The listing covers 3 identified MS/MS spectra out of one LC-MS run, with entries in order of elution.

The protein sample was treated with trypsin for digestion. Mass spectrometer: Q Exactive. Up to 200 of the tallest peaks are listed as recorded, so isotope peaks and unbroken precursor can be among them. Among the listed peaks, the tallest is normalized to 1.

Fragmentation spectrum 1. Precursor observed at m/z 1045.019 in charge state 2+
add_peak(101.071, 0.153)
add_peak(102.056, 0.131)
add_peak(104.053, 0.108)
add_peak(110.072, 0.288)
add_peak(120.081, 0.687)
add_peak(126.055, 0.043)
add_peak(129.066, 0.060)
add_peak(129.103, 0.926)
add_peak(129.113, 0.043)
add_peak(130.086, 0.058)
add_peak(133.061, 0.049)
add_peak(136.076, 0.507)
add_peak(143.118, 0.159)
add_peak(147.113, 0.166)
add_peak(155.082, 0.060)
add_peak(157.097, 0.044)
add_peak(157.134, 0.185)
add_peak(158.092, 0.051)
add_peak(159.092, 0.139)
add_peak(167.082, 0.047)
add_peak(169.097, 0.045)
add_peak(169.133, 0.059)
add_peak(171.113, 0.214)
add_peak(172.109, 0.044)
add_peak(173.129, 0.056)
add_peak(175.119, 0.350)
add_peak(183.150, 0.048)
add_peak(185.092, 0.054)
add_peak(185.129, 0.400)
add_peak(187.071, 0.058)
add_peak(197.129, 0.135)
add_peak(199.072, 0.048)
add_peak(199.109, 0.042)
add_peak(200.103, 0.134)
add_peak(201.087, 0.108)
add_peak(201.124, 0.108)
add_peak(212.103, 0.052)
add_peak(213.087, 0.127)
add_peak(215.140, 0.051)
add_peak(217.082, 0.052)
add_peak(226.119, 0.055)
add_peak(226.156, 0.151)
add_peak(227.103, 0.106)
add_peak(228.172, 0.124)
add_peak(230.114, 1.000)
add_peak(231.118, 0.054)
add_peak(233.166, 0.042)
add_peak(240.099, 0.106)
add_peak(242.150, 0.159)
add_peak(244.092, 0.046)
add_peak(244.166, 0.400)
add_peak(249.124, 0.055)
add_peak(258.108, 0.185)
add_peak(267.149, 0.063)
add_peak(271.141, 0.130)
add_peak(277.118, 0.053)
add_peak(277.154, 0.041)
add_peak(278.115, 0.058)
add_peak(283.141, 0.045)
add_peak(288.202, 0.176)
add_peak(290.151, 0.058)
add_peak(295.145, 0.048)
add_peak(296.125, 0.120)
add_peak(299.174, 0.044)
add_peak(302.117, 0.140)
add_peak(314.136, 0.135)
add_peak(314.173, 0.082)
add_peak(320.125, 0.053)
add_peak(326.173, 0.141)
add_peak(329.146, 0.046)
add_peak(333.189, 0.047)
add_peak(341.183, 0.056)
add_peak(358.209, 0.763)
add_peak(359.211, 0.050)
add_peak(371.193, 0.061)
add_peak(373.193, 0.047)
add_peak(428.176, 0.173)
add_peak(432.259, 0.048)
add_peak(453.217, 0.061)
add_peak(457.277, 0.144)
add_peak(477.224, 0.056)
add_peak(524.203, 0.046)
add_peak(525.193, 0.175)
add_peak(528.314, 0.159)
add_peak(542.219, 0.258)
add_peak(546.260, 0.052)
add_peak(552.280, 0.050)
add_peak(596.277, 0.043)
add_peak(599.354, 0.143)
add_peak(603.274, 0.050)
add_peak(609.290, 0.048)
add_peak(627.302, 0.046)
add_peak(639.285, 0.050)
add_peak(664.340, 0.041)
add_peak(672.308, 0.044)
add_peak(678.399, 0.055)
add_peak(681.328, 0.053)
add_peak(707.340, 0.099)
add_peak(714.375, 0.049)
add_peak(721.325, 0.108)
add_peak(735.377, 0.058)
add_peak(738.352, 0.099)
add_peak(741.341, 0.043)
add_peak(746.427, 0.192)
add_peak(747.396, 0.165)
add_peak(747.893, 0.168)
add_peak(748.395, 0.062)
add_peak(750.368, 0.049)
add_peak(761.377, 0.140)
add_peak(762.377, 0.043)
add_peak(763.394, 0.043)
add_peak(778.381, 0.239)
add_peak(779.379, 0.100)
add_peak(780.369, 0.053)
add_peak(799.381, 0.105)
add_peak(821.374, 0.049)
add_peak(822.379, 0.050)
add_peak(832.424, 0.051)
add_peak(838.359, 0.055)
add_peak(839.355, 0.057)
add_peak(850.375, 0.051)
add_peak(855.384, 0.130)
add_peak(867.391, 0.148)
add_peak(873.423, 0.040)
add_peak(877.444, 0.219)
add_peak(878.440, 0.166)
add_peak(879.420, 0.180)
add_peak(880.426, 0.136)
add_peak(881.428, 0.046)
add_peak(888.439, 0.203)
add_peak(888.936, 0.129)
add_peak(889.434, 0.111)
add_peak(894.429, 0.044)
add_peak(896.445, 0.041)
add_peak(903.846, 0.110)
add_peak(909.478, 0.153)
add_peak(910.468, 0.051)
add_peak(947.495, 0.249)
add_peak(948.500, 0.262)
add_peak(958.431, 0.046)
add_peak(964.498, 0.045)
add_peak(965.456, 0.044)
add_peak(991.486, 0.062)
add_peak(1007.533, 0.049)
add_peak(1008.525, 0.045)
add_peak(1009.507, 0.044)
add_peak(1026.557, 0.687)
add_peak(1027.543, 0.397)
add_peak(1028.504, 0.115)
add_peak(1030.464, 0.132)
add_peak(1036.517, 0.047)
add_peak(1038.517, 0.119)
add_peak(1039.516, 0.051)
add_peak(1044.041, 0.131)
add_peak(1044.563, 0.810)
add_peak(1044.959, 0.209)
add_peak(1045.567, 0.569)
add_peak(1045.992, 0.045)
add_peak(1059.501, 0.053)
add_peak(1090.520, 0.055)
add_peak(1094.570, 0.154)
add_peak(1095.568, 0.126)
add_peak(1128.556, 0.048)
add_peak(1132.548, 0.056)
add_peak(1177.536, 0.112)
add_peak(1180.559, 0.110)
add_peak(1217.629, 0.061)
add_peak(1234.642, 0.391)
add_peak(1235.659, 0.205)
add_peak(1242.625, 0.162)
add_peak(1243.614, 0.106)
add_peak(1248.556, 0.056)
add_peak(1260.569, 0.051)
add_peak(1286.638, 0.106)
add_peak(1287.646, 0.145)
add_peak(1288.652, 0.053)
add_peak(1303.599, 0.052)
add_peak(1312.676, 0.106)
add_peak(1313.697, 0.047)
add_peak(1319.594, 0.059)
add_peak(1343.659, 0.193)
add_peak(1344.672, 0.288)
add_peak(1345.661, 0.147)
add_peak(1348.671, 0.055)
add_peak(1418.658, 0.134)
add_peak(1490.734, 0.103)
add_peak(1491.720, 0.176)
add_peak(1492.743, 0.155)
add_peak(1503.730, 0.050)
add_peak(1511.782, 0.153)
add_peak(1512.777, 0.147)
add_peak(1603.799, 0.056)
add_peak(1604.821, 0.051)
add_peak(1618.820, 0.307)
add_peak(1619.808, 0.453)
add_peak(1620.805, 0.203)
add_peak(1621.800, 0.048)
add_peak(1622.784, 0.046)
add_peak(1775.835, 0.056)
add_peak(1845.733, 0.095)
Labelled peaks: {"133.061": "y1 +N", "230.114": "y2 +P", "358.209": "y3 +K", "457.277": "y4 +V", "528.314": "y5 +A", "599.354": "y6 +A", "746.427": "y7 +F", "909.478": "y8 +Y", "1038.517": "y9 +E", "1234.642": "y11 +PV", "1348.671": "y12 +N", "1775.835": "y16", "888.439": "y16 2+", "185.129": "b2 +LA", "314.173": "b3 +E", "627.302": "b6 +PSE", "741.341": "b7 +N", "855.384": "b8 +N", "1180.559": "b11 +PVE", "212.103": "y2-H2O", "213.087": "y2-NH3", "341.183": "y3-NH3", "1217.629": "y11-NH3", "879.420": "y16-H2O 2+", "609.290": "b6-H2O", "838.359": "b8-NH3", "157.134": "a2", "1036.517": "prec-NH3 2+", "242.150": "AAV internal", "290.151": "FAA internal", "296.125": "EPS-H2O internal", "314.136": "EPS internal", "326.173": "PVE internal", "428.176": "PSEN internal", "453.217": "YFAA internal", "542.219": "PSENN internal", "707.340": "PVEYFA internal", "102.056": "Imm-E", "120.081": "Imm-F", "136.076": "Imm-Y", "231.118": "y2 isotope", "359.211": "y3 isotope", "839.355": "b8-NH3 isotope", "888.936": "y16 2+ isotope", "889.434": "y16 2+ 2nd isotope", "1039.516": "y9 isotope"}
Potential peptides:
1. LAEPSENNPVEYFAAVKPN, very high

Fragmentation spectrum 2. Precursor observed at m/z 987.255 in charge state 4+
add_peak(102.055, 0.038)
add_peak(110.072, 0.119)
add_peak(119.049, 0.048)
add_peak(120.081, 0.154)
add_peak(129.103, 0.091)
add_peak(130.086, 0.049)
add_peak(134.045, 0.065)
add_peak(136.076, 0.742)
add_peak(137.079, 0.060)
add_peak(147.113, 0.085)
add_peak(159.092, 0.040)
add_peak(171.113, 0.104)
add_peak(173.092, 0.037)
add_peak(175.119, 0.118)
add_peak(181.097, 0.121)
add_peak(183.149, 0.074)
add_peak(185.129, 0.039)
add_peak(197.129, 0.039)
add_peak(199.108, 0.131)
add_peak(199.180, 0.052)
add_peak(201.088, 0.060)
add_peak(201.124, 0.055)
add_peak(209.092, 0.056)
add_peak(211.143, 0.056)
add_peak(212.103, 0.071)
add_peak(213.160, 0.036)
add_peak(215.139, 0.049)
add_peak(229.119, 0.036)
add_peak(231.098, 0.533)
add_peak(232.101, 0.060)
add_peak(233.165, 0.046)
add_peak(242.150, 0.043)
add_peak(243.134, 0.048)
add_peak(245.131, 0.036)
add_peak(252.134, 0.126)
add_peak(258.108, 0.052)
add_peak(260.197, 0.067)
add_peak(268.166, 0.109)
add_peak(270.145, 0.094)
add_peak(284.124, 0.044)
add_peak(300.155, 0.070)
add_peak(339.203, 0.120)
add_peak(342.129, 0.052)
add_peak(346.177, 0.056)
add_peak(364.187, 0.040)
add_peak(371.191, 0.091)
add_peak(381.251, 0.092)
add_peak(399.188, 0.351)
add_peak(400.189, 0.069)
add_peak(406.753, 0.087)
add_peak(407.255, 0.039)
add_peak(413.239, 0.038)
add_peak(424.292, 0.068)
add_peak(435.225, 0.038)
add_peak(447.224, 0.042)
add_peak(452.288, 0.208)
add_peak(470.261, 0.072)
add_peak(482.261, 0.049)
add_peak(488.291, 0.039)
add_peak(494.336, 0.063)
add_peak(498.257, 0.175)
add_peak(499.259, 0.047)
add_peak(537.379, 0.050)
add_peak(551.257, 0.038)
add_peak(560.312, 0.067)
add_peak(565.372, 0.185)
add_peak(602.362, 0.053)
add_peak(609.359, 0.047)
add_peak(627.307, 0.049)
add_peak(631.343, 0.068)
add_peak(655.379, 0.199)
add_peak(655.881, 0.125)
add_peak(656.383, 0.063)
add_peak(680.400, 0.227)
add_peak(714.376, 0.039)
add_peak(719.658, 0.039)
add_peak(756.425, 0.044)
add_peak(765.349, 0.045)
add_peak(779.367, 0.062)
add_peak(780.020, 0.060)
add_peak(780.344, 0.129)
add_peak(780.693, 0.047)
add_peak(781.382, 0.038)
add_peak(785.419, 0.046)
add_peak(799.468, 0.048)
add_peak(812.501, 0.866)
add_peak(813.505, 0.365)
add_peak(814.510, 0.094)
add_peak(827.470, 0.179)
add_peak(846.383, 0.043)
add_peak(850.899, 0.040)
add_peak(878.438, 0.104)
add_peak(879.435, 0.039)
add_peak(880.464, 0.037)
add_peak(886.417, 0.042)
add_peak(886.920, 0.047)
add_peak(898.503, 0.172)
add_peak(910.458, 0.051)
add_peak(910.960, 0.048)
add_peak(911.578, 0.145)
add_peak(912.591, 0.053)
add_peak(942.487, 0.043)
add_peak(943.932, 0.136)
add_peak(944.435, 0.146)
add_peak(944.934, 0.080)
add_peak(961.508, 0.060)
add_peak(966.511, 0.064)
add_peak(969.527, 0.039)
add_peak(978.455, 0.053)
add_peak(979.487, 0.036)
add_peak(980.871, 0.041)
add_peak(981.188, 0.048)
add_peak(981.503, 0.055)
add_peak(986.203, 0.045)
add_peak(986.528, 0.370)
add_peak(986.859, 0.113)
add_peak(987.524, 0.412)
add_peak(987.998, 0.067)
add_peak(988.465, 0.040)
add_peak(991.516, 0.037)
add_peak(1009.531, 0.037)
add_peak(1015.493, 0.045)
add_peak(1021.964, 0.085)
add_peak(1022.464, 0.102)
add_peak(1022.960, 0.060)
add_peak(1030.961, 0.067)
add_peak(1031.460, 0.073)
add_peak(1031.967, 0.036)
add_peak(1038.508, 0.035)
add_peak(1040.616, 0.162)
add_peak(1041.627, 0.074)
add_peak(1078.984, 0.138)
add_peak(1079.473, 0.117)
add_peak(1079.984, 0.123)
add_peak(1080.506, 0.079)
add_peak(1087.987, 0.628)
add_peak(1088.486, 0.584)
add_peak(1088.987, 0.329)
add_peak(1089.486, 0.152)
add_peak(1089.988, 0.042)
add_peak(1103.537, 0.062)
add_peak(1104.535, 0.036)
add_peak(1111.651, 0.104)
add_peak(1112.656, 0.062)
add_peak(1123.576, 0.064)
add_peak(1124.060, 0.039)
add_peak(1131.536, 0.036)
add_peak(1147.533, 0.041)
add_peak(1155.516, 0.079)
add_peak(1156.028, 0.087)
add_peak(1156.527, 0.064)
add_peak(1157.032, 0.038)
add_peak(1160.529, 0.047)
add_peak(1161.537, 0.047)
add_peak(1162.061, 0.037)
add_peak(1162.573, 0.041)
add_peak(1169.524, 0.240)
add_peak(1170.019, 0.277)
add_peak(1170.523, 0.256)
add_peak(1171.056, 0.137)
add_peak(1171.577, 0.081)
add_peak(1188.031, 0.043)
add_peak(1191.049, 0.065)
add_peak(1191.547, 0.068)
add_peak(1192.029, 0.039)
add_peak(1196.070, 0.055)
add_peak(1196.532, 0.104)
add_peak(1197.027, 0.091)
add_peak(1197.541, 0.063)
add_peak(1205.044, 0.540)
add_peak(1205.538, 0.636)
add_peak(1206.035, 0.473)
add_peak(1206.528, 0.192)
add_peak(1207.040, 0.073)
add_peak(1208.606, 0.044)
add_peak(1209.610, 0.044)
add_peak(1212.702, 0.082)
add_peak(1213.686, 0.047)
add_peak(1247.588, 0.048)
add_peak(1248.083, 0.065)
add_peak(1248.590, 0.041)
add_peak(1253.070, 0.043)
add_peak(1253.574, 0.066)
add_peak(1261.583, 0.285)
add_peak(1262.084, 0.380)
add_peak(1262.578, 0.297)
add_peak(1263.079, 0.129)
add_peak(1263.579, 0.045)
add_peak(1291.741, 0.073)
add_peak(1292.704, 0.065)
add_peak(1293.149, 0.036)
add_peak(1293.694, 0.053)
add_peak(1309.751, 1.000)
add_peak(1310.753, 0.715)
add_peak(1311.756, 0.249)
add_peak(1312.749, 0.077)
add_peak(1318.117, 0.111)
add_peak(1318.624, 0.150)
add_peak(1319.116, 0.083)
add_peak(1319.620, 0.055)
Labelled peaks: {"175.119": "y1 +R", "602.362": "y5", "812.501": "y7 +PL", "406.753": "y7 2+", "911.578": "y8 +V", "1040.616": "y9 +E", "1111.651": "y10 +A", "1212.702": "y11 +T", "1309.751": "y12 +P", "655.379": "y12 2+", "846.383": "b7", "1103.537": "b9 +TR", "850.899": "b14 2+", "886.417": "b15 2+ +A", "943.932": "b16 2+ +D", "1030.961": "b18 2+ +SS", "1087.987": "b19 2+ +N", "1169.524": "b20 2+ +Y", "780.020": "b20 3+", "1205.044": "b21 2+ +A", "1261.583": "b22 2+ +L", "1318.117": "b23 2+ +I", "1291.741": "y12-H2O", "1292.704": "y12-NH3", "978.455": "b17-H2O 2+", "1021.964": "b18-H2O 2+", "1078.984": "b19-H2O 2+", "1079.473": "b19-NH3 2+", "1160.529": "b20-H2O 2+", "1196.532": "b21-NH3 2+", "1253.070": "b22-NH3 2+", "171.113": "PT-CO internal", "173.092": "TA internal", "181.097": "PT-H2O internal", "183.149": "PL-CO internal", "185.129": "AL internal", "197.129": "VP internal", "199.108": "PT internal", "201.088": "EA internal", "201.124": "DL-CO internal", "211.143": "PL internal", "213.160": "LV internal", "215.139": "LT internal", "229.119": "DL internal", "243.134": "LE internal", "252.134": "PTA-H2O internal", "270.145": "PTA internal", "300.155": "AEV internal", "399.188": "PTAE internal", "498.257": "PTAEV internal", "102.055": "Imm-E", "110.072": "Imm-H", "120.081": "Imm-F", "136.076": "Imm-Y", "137.079": "Imm-Y isotope", "400.189": "PTAE internal isotope", "407.255": "y7 2+ isotope", "499.259": "PTAEV internal isotope", "655.881": "y12 2+ isotope", "656.383": "y12 2+ 2nd isotope", "813.505": "y7 isotope", "814.510": "y7 2nd isotope", "886.920": "b15 2+ isotope", "944.435": "b16 2+ isotope", "944.934": "b16 2+ 2nd isotope", "1022.464": "b18-H2O 2+ isotope", "1022.960": "b18-H2O 2+ 2nd isotope", "1031.460": "b18 2+ isotope", "1031.967": "b18 2+ 2nd isotope", "1041.627": "y9 isotope", "1079.984": "b19-NH3 2+ isotope", "1088.486": "b19 2+ isotope", "1088.987": "b19 2+ 2nd isotope", "1089.486": "b19 2+ 3rd isotope", "1104.535": "b9 isotope", "1112.656": "y10 isotope", "1170.019": "b20 2+ isotope", "1170.523": "b20 2+ 2nd isotope", "1197.027": "b21-NH3 2+ isotope", "1205.538": "b21 2+ isotope", "1206.035": "b21 2+ 2nd isotope", "1206.528": "b21 2+ 3rd isotope", "1253.574": "b22-NH3 2+ isotope", "1262.084": "b22 2+ isotope", "1262.578": "b22 2+ 2nd isotope", "1263.079": "b22 2+ 3rd isotope", "1310.753": "y12 isotope", "1311.756": "y12 2nd isotope", "1312.749": "y12 3rd isotope", "1318.624": "b23 2+ isotope", "1319.116": "b23 2+ 2nd isotope", "1319.620": "b23 2+ 3rd isotope"}
Potential peptides:
1. FGEDLFHTRPLEEEADSSNYALIPTAEVPLTNLVR picked at isotope +2, high

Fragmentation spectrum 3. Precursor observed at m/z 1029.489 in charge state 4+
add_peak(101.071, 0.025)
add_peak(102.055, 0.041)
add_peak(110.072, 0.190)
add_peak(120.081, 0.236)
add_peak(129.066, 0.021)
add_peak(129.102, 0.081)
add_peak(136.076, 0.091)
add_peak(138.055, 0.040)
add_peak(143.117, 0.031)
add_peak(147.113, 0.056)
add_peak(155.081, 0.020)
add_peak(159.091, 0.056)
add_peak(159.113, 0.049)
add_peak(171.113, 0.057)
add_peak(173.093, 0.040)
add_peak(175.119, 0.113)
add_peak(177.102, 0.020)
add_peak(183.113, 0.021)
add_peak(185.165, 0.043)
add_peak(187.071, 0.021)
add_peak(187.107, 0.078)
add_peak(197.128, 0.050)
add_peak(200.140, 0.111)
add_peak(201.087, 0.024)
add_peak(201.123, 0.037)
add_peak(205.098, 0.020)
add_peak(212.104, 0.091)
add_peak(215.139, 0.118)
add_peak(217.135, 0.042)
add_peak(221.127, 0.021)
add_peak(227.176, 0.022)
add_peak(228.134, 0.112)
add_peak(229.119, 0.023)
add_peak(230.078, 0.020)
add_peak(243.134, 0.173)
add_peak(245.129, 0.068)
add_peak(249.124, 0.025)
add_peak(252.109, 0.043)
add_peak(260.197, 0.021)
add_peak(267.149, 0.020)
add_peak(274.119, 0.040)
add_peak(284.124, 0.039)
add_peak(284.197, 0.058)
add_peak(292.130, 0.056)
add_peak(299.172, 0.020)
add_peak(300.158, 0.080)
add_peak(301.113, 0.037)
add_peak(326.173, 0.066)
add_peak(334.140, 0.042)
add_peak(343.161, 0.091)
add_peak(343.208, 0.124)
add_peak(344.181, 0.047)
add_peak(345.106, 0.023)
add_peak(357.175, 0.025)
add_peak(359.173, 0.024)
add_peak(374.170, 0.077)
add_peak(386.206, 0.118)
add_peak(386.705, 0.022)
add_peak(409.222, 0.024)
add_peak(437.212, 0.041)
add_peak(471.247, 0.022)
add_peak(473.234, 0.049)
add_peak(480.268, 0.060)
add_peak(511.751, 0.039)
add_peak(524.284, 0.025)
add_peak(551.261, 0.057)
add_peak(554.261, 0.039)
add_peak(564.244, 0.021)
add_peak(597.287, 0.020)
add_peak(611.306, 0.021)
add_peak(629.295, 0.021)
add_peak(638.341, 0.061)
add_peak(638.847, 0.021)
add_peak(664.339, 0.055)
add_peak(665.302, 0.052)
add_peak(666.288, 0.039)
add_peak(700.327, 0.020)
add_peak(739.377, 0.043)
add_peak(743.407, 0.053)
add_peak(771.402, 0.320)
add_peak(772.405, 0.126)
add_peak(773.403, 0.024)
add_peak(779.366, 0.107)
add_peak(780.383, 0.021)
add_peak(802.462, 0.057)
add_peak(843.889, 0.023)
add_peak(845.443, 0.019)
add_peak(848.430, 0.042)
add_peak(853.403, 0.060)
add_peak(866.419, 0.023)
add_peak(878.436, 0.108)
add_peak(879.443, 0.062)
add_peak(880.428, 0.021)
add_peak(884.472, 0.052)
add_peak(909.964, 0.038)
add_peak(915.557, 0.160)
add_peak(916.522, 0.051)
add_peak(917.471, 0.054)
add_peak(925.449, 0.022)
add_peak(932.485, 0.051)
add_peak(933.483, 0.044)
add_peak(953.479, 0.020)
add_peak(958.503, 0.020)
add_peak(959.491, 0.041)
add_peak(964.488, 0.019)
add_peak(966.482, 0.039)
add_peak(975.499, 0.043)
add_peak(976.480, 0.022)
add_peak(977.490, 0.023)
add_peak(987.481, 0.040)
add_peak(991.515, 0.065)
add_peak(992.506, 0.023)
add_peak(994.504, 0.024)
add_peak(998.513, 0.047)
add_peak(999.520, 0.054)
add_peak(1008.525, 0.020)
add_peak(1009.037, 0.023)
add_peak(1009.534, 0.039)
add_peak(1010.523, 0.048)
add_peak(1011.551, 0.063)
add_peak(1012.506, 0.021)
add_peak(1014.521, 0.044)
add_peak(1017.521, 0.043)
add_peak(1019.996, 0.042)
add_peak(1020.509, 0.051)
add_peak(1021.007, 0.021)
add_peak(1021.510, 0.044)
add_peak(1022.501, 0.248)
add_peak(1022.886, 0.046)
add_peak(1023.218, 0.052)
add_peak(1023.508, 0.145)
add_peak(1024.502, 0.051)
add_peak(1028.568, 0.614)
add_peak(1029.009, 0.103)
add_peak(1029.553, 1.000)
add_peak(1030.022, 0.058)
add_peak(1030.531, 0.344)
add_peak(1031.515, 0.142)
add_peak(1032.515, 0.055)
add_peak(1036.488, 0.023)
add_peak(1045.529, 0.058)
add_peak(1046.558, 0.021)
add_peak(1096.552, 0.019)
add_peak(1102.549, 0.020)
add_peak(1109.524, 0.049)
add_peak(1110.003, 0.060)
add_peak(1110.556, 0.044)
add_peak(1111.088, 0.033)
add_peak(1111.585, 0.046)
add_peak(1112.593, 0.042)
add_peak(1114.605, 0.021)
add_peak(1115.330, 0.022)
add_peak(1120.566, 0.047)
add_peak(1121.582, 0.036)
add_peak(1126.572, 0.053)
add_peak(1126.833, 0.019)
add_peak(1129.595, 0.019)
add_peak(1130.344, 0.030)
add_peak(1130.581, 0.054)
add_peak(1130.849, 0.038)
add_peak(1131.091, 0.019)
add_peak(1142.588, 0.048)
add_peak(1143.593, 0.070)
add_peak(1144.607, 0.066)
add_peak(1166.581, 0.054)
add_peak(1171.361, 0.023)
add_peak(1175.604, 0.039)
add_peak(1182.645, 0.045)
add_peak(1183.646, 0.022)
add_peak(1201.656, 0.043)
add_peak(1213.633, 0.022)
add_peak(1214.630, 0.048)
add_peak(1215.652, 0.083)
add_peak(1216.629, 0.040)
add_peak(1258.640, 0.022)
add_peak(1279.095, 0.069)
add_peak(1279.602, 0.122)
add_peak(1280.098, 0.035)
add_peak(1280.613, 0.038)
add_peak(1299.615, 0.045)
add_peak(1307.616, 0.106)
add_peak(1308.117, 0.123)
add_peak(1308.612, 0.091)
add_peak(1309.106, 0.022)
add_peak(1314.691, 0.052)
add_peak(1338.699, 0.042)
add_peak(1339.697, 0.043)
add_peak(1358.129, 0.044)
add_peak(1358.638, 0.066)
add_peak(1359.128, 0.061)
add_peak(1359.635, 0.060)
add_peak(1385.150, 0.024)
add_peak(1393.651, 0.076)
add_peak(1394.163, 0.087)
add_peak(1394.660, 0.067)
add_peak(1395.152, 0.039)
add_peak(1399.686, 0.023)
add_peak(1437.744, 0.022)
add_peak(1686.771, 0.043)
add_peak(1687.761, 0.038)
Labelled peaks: {"175.119": "y1 +R", "343.208": "y3 +PA", "480.268": "y4 +H", "771.402": "y7 +PGH", "386.206": "y7 2+", "884.472": "y8 +I", "998.513": "y9 +N", "1182.645": "y11 +AL", "848.430": "y15 2+", "987.481": "y17 2+ +DY", "1279.095": "y22 2+", "1307.616": "y23 2+ +G", "1358.129": "y24 2+ +T", "1393.651": "y25 2+ +A", "243.134": "b2 +IE", "344.181": "b3 +T", "1385.150": "y25-NH3 2+", "326.173": "b3-H2O", "473.234": "b4-H2O", "976.480": "b9-H2O", "215.139": "a2", "274.119": "GFS-H2O internal", "284.124": "GPE internal", "292.130": "GFS internal", "299.172": "ALN internal", "300.158": "GEL internal", "334.140": "FGE internal", "357.175": "GELG internal", "597.287": "PGHHPA internal", "102.055": "Imm-E", "110.072": "Imm-H", "120.081": "Imm-F", "136.076": "Imm-Y", "386.705": "y7 2+ isotope", "772.405": "y7 isotope", "773.403": "y7 2nd isotope", "977.490": "b9-H2O isotope", "999.520": "y9 isotope", "1183.646": "y11 isotope", "1279.602": "y22 2+ isotope", "1280.098": "y22 2+ 2nd isotope", "1308.117": "y23 2+ isotope", "1308.612": "y23 2+ 2nd isotope", "1309.106": "y23 2+ 3rd isotope", "1358.638": "y24 2+ isotope", "1394.163": "y25 2+ isotope", "1394.660": "y25 2+ 2nd isotope", "1395.152": "y25 2+ 3rd isotope"}
Potential peptides:
1. IETFFGELGFSVATGPEIEDDYHNFDALNIPGHHPAR picked at isotope +2, high